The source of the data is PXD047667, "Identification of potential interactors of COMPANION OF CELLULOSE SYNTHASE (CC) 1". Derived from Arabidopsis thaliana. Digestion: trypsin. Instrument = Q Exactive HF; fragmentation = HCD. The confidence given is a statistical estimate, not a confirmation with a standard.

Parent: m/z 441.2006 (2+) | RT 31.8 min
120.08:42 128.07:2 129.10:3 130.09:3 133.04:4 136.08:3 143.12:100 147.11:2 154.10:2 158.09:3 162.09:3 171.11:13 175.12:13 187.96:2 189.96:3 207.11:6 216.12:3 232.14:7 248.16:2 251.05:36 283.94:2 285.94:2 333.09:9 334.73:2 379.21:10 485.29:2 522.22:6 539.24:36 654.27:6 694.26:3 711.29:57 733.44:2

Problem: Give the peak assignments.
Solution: y1 at 175.12, y2 at 232.14, y3 at 379.21, y4 at 539.24, y5 at 654.27, y6 at 711.29, b2 at 171.11, y1-NH3 at 158.09, y4-NH3 at 522.22, y6-NH3 at 694.26, a2 at 143.12, int GDC[Carbamidomethyl] at 333.09, F immonium at 120.08, C(cam) immonium at 133.04

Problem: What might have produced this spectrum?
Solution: GIGDC[Carbamidomethyl]FGR
P(correct): 0.99

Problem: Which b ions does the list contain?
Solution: b2.